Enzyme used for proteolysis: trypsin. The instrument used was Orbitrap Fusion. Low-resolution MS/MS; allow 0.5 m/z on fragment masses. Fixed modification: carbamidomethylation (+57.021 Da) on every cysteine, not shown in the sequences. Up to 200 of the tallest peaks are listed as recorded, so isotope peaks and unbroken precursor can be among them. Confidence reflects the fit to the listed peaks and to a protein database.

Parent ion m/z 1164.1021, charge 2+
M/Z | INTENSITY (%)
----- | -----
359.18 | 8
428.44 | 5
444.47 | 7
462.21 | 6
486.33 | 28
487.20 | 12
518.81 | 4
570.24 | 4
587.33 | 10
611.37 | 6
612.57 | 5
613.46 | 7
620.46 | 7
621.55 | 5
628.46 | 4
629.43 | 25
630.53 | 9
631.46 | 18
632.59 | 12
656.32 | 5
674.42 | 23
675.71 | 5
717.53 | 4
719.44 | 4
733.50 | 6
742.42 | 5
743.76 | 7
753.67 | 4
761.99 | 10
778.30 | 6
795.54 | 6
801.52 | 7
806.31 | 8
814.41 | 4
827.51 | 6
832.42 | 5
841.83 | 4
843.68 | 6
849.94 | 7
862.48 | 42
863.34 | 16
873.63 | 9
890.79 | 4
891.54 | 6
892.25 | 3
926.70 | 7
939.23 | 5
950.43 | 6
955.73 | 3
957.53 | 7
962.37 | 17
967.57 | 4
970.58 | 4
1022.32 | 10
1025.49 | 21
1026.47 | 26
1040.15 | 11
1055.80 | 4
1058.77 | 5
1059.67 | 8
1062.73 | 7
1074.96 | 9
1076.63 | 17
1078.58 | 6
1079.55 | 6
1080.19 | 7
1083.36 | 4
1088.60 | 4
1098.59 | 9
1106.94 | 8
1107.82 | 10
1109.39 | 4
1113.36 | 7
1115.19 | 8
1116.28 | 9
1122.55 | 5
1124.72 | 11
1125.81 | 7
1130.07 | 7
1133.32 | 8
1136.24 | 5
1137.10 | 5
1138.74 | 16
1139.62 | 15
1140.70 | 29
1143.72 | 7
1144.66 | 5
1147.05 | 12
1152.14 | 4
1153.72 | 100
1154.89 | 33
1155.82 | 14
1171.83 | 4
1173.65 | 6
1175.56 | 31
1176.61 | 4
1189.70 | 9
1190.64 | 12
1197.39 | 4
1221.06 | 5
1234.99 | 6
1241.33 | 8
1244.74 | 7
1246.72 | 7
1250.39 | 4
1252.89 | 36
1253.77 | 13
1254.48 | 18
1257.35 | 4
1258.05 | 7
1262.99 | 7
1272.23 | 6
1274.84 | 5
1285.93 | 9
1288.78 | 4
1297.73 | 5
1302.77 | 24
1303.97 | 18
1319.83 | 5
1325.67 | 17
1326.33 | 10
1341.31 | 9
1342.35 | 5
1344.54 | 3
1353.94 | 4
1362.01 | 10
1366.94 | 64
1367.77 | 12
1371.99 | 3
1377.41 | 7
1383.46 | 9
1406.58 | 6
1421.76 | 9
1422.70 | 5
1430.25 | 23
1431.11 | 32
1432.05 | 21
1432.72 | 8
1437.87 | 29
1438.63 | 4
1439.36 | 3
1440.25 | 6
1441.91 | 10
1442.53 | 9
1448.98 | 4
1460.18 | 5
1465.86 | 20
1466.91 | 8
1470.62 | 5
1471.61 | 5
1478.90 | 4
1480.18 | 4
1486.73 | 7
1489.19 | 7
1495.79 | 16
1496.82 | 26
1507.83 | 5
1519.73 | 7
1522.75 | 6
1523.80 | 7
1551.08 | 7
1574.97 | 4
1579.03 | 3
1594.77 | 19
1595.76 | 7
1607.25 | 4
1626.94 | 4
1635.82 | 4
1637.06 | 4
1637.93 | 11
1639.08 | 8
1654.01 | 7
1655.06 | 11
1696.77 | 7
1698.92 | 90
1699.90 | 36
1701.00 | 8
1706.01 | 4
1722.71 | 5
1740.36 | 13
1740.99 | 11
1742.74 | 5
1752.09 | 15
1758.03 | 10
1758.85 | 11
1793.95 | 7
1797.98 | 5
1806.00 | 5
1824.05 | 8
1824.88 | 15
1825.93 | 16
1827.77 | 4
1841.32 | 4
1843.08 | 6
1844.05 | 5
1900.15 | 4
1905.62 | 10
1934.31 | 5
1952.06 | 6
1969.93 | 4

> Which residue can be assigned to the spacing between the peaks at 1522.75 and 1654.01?
The interval measures 131.26 and matches methionine (M), residue mass 131.04.

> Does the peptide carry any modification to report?
No, there is none to report.

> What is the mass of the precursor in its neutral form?
Neutral mass = 2 × (m/z − 1.00728) = 2326.190 Da.

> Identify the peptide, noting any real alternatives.
LPVIFYVENNLYGMSTPIEK
Certainty: confident, 99%

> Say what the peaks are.
486.33 is y4 | 487.20 is y4 13C | 587.33 is y5 | 674.42 is y6 | 733.50 is b6 | 862.48 is y8 | 863.34 is y8 13C | 1025.49 is y9 | 1107.82 is y19²⁺ | 1138.74 is y10 | 1189.70 is b10 | 1252.89 is y11 | 1253.77 is y11 13C | 1302.77 is b11 | 1366.94 is y12 | 1367.77 is y12 13C | 1465.86 is b12 | 1466.91 is b12 13C | 1495.79 is y13 | 1522.75 is b13 | 1523.80 is b13 13C | 1594.77 is y14 | 1595.76 is y14 13C | 1635.82 is b14-H2O | 1654.01 is b14 | 1740.99 is b15 | 1758.03 is y15 | 1758.85 is y15 13C | 1824.88 is b16-NH3 | 1825.93 is b16-NH3 13C

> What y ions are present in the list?
y4, y5, y6, y8, y9, y10, y11, y12, y13, y14, y15 and y19.

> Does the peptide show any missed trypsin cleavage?
No missed cleavages.

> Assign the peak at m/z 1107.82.
The ion observed at m/z 1107.82 is y19²⁺. It represents the last 19 residues (PVIFYVENNLYGMSTPIEK), charge 2+.

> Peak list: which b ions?
b6, b10, b11, b12, b13, b14 and b15.